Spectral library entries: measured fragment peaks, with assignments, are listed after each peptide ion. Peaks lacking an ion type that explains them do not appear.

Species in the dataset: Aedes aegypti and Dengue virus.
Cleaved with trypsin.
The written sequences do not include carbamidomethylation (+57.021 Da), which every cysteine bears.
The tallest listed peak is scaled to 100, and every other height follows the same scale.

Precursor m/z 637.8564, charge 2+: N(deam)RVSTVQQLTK
101.071 47 immonium Q
101.107 7 immonium K
129.102 83 y1-H2O
130.086 38 y1-NH3
147.112 66 y1
215.138 10 LT internal
228.133 8 VQ internal
230.149 25 y2-H2O
242.149 6 QL internal
248.159 97 y2
255.108 22 b2-NH3
257.123 14 QQ internal
272.134 10 b2
320.673 8 b6-H2O++
329.679 12 b6++
361.243 31 y3
393.707 25 b7++
457.737 18 b8++
458.232 12 b4
471.289 7 y4-H2O
472.275 9 y4-NH3
489.301 10 y4
556.292 6 b10-NH3++
559.282 24 b5
564.803 12 b10++
571.334 7 y10-H2O++
580.341 51 y10++
617.358 8 y5
628.851 28 parent-H2O++
629.344 29 parent-NH3++
658.349 68 b6
758.415 14 a7
786.406 80 b7
886.469 25 a8
904.511 13 y8
914.464 100 b8
999.553 56 a9
1003.580 12 y9
1027.548 59 b9
1100.604 13 a10
1110.577 7 b10-H2O
1128.599 22 b10
Certainty: 99%